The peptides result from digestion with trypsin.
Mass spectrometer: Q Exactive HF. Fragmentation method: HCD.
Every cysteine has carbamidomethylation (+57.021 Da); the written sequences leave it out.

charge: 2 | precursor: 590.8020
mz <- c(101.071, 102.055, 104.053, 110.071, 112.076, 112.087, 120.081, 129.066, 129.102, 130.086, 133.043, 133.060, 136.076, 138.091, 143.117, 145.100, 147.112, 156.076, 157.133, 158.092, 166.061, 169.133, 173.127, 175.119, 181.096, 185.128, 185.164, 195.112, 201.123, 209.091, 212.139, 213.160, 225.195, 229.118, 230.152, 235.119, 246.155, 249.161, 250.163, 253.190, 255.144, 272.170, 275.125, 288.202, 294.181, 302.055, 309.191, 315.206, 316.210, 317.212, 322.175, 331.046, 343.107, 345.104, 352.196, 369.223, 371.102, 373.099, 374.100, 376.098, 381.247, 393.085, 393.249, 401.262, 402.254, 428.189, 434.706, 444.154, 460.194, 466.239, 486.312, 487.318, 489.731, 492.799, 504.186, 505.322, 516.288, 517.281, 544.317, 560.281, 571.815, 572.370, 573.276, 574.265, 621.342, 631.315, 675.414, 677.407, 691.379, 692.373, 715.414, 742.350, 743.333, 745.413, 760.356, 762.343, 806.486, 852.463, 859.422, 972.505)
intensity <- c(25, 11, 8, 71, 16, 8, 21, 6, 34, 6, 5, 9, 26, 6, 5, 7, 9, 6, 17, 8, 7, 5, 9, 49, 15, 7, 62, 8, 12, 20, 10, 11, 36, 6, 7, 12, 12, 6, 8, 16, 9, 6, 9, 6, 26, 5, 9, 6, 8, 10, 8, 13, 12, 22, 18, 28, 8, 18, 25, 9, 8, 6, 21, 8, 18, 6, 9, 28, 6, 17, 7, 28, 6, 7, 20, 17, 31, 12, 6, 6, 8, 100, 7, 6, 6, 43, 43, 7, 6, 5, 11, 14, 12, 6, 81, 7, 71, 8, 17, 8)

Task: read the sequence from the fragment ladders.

Precursor at m/z 590.8020 and 2+, hence neutral mass 1179.589 Da.

With water plus a proton (19.018) as the starting point, the y ladder from the C-terminus reads:
y1 175.119: +156.101 = R
y2 288.202: +113.083 = L/I
y4 516.288: +228.086 = a gap that could be M + P, or N + N
y5 631.315: +115.027 = D
y6 760.356: +129.041 = E
y7 859.422: +99.066 = V
y8 972.505: +113.083 = L/I
Mass difference, last y ion to MH+: 208.09 = a gap that could be A + H

With a proton (1.007) as the starting point, the b ladder from the N-terminus reads:
b2 209.091: +208.084 = a gap that could be A + H
b3 322.175: +113.084 = L/I

What the steps support is [208.084 Da]LVED[228.086 Da]LR; they leave the rest open. L = Leu or Ile.

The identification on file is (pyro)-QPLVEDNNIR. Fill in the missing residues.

(pyro)-QP accounts for the 208.084 gap (calc. 208.085).
NN accounts for the 228.086 gap (calc. 228.086).
Calculated mass 1179.588 Da; observed 1179.589 Da.

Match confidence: almost certain, 99%
Peak assignments: 101.071 -> Q immonium | 102.055 -> E immonium | 112.087 -> R-NH3 immonium | 158.092 -> y1-NH3 | 175.119 -> y1 | 181.096 -> a2 | 209.091 -> b2 | 288.202 -> y2 | 294.181 -> a3 | 322.175 -> b3 | 516.288 -> y4 | 631.315 -> y5 | 742.350 -> y6-H2O | 743.333 -> y6-NH3 | 760.356 -> y6 | 859.422 -> y7 | 972.505 -> y8